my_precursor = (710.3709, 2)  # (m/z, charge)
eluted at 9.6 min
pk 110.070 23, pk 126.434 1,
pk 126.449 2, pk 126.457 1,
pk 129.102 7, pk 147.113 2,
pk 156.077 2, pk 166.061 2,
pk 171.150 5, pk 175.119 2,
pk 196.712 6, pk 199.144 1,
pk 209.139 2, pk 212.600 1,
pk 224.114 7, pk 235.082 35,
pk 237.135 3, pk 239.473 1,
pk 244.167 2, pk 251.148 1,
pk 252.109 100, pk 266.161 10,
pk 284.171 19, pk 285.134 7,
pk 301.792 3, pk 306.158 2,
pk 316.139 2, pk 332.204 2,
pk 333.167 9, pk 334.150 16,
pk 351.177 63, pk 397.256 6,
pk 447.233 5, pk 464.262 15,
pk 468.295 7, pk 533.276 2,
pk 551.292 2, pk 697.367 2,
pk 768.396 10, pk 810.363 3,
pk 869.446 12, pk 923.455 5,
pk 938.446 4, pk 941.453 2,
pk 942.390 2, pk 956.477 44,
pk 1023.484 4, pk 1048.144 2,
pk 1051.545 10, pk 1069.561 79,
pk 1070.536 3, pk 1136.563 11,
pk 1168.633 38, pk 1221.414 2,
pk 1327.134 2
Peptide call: NHVISTANDALHK, probability 99%
Modified residues: none
Monoisotopic mass: 1418.7266 Da
Error: +0.4 ppm
Backbone bonds with an ion: 10 of 12
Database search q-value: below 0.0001
Protein: Chromatin modification-related protein (SMACR_08439, A0A8S8ZW20)
Location: 189-201
Order taken from the database: N1-H2, N8-D9
Fragment matches: 147.113 y(1), 284.171 y(2), 397.256 y(3), 468.295 y(4), 697.367 y(6), 768.396 y(7), 869.446 y(8), 956.477 y(9), 1069.561 y(10), 1168.633 y(11), 252.109 b(2), 351.177 b(3), 464.262 b(4), 551.292 b(5), 1023.484 b(10), 1136.563 b(11), 129.102 y(1)-H2O, 266.161 y(2)-H2O, 1051.545 y(10)-H2O, 235.082 b(2)-NH3, 333.167 b(3)-H2O, 334.150 b(3)-NH3, 447.233 b(4)-NH3, 533.276 b(5)-H2O, 224.114 a(2), 209.139 HV-CO internal, 237.135 HV internal, 251.148 LH internal, 110.070 imm. H

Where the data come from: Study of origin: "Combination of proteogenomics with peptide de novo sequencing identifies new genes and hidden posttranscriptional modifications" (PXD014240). In terms of species, the sample is from Sordaria macrospora. The proteins underwent trypsin digestion.